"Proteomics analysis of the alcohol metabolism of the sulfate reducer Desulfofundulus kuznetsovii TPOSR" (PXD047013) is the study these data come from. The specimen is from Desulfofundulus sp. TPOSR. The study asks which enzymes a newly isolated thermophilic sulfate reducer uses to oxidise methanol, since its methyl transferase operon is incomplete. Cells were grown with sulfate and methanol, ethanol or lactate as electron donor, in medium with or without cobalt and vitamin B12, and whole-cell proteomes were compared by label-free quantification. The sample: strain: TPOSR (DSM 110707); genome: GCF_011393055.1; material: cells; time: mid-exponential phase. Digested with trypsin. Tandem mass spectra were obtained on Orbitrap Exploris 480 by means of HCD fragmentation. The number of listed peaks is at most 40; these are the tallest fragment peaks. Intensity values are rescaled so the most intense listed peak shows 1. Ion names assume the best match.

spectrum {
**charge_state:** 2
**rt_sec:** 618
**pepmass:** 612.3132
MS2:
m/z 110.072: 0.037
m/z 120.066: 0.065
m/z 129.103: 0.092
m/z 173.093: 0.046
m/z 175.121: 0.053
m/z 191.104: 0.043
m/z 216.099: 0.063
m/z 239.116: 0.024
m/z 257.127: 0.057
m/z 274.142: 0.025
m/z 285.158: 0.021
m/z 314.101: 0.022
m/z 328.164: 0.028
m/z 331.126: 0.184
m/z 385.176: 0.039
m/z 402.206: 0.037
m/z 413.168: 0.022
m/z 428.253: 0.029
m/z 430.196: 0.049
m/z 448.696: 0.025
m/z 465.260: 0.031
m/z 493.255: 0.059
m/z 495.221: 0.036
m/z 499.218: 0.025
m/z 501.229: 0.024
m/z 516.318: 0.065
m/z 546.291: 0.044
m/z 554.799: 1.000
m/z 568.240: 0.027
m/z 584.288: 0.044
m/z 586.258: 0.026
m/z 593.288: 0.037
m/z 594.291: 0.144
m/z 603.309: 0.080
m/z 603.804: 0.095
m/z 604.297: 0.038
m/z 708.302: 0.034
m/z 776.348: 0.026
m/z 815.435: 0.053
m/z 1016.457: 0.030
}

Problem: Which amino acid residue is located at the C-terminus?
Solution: Residue: arginine (R).

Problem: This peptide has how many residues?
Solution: It has 10 residues.

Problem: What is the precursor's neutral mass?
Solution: It comes to 1222.612 Da, via (m/z − 1.00728) × 2.

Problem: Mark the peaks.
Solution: {"y1": 175.121, "y4": 516.318, "y7": 815.435, "y9 2+": 554.799, "b5": 593.288, "b6": 708.302, "y9-NH3 2+": 546.291, "parent-H2O 2+": 603.309, "parent-NH3 2+": 603.804, "immonium H": 110.072}

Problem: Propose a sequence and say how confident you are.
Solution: DHRSPDEVLR
How sure: good, 95%

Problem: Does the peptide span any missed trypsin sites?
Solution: 1, namely after R3.

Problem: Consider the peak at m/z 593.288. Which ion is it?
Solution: That's b5 at m/z 593.288, in other words the first 5 residues (DHRSP), charge 1+.

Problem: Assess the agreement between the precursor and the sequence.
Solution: Calculation gives m/z 612.3100, hence an error of +5.2 ppm.